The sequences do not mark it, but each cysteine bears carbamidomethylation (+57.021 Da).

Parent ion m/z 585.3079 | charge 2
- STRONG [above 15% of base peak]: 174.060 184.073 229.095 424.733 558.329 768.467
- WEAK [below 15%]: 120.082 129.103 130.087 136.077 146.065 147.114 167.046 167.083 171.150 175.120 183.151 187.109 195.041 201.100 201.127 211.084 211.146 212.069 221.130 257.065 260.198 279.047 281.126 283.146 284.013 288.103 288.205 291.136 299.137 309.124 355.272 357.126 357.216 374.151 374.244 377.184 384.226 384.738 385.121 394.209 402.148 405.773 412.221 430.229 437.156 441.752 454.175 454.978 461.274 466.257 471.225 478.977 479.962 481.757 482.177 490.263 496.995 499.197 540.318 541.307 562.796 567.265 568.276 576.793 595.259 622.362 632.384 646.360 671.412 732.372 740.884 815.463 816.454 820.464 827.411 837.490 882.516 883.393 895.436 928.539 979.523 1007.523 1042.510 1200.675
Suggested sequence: (ac)-MNNPIPSNLK
Assignment confidence: 99%
Precursor mass error: +8.7 ppm; From protein: SH3 domain-containing YSC84-like protein 1 (SH3YL1, Q96HL8); Protein positions: 1-10; Taxon: Homo sapiens; Neutral mass: 1168.601 Da; Stretches of unproven order: none
Ions assigned: 147.114 -> y_1+, 260.198 -> y_2+, 374.244 -> y_3+, 461.274 -> y_4+, 558.329 -> y_5+, 671.412 -> y_6+, 768.467 -> y_7+, 384.738 -> y_7++, 882.516 -> y_8+, 441.752 -> y_8++, 174.060 -> b_1+, 288.103 -> b_2+, 402.148 -> b_3+, 499.197 -> b_4+, 129.103 -> y_1-H2O+, 130.087 -> y_1-NH3+, 357.216 -> y_3-NH3+, 540.318 -> y_5-H2O+, 541.307 -> y_5-NH3+, 979.523 -> y_9-NH3+, 490.263 -> y_9-NH3++, 385.121 -> b_3-NH3+, 482.177 -> b_4-NH3+, 595.259 -> b_5-NH3+, 146.065 -> a_1+, 374.151 -> a_3+, 576.793 -> parent-NH3++, 183.151 -> internal PI-CO, 201.100 -> internal NN-CO, 211.146 -> internal PI, 229.095 -> internal NN, 281.126 -> internal PSN-H2O, 299.137 -> internal PSN, 412.221 -> internal IPSN, 622.362 -> internal PIPSNL

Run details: Organism of origin: Homo sapiens. The digest was prepared with trypsin. Fragmentation used: HCD.